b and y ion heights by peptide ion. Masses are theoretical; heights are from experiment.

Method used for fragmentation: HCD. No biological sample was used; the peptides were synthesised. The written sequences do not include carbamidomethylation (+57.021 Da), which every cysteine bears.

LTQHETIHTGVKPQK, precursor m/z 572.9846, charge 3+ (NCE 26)
147.113;137 = y1, 215.139;234 = b2, 372.224;219 = y3, 379.232;184 = y7(2+), 447.761;391 = y8(2+), 480.257;65 = b4
480.749;660 = b8(2+), 500.319;53 = y4, 504.303;47 = y9(2+), 531.272;399 = b9(2+), 554.827;95 = y10(2+), 609.299;120 = b5
609.317;120 = b11(2+), 619.349;267 = y11(2+), 656.409;361 = y6, 673.365;57 = b12(2+), 687.878;1000 = y12(2+), 710.347;78 = b6
751.907;562 = y13(2+), 757.457;562 = y7, 785.920;226 = b14(2+), 802.431;262 = y14(2+), 823.431;226 = b7, 894.516;59 = y8

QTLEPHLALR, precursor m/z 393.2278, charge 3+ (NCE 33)
175.119;268 = y1, 230.114;21 = b2, 236.666;5 = y4(2+), 288.203;96 = y2, 305.195;954 = y5(2+), 353.722;726 = y6(2+)
359.240;596 = y3, 418.243;14 = y7(2+), 472.324;1000 = y4, 474.785;16 = y8(2+), 502.282;4 = b9(2+), 525.309;4 = y9(2+)
609.383;308 = y5, 706.436;288 = y6, 835.478;30 = y7, 948.562;4 = y8

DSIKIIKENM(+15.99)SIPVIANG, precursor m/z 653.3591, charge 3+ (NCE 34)
190.082;1000 = y2, 203.066;125 = b2, 261.119;341 = y3, 316.150;150 = b3, 444.245;156 = b4, 557.329;417 = b5
594.818;152 = b10(2+), 638.334;317 = b11(2+), 670.413;669 = b6, 694.876;632 = b12(2+), 743.403;308 = b13(2+), 770.441;118 = y8
792.937;532 = b14(2+), 849.479;135 = b15(2+)

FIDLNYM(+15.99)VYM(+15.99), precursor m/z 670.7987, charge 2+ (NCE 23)
166.053;1000 = y1, 261.160;157 = b2, 329.117;860 = y2, 376.187;212 = b3, 428.185;193 = y3, 489.271;59 = b4
575.220;235 = y4, 603.314;103 = b5, 738.284;143 = y5, 766.377;131 = b6, 852.327;102 = y6, 913.412;165 = b7
965.411;73 = y7, 1012.481;291 = b8, 1080.438;107 = y8, 1175.544;220 = b9

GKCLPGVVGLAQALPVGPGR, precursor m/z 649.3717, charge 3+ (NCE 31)
175.119;18 = y1, 186.124;21 = b2, 291.672;176 = y6(2+), 329.193;22 = y3, 346.154;16 = b3, 348.214;23 = y7(2+)
386.215;124 = y4, 434.739;40 = b9(2+), 459.238;73 = b4, 485.283;42 = y5, 491.281;23 = b10(2+), 526.800;22 = b11(2+)
556.291;5 = b5, 568.333;5 = y12(2+), 582.336;1000 = y6, 590.829;23 = b12(2+), 626.348;48 = b13(2+), 695.420;205 = y7
712.381;52 = b7, 744.438;6 = y16(2+), 766.457;193 = y8, 811.449;32 = b8, 868.471;101 = b9, 894.516;138 = y9
965.553;75 = y10, 981.555;41 = b10, 1052.592;31 = b11, 1135.658;25 = y12, 1180.651;6 = b12, 1234.727;4 = y13
1251.688;27 = b13, 1364.772;14 = b14

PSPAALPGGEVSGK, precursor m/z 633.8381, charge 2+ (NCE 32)
147.113;146 = y1, 185.092;173 = b2, 204.134;41 = y2, 282.145;40 = b3, 291.166;52 = y3, 353.182;61 = b4
424.219;106 = b5, 537.303;116 = b6, 541.796;356 = y12(2+), 633.320;537 = y7, 730.373;1000 = y8, 843.457;167 = y9
877.441;36 = b10, 914.494;176 = y10, 985.531;78 = y11, 1082.584;154 = y12, 1169.616;46 = y13